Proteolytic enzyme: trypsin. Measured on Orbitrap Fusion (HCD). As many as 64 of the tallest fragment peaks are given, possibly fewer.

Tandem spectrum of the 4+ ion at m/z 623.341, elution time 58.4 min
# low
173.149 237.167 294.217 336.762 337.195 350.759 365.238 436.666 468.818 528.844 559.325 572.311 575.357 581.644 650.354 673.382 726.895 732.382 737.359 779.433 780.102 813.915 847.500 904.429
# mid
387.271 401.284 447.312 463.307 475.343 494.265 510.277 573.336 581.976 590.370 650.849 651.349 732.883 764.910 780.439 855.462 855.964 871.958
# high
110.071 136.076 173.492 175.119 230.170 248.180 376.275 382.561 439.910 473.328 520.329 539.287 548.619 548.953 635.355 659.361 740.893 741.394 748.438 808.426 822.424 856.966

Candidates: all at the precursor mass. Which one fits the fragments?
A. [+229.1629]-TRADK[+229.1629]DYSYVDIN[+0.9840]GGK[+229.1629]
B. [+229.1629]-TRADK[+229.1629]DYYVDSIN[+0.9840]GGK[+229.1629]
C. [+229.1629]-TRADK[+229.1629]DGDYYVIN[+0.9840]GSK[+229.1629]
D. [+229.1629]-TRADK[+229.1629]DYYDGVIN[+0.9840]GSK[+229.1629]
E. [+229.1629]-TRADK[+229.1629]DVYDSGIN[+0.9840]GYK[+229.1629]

C
Counting the matched b and y ions gives 5 for A, 6 for B, 18 for C, 15 for D and 6 for E.

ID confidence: firm, 99%
Matched peaks:
mz,ion
136.076,imm Y
230.170,intact tag
337.195,b4++
376.275,y1
382.561,b6+++
439.910,b8+++
463.307,y2
494.265,b9+++
520.329,y3
539.287,internal-YYVI
548.619,b10+++
548.953,b10+++ 13C
573.336,b6++
581.644,b11+++
581.976,b11+++ 13C
635.355,y4
650.354,b8-H2O++
650.849,b8-NH3++
651.349,b8-NH3++ 13C
659.361,b8++
673.382,b4
732.382,b9-NH3++
732.883,b9-NH3++ 13C
740.893,b9++
748.438,y5
813.915,b10-NH3++
822.424,b10++
847.500,y6
871.958,b11++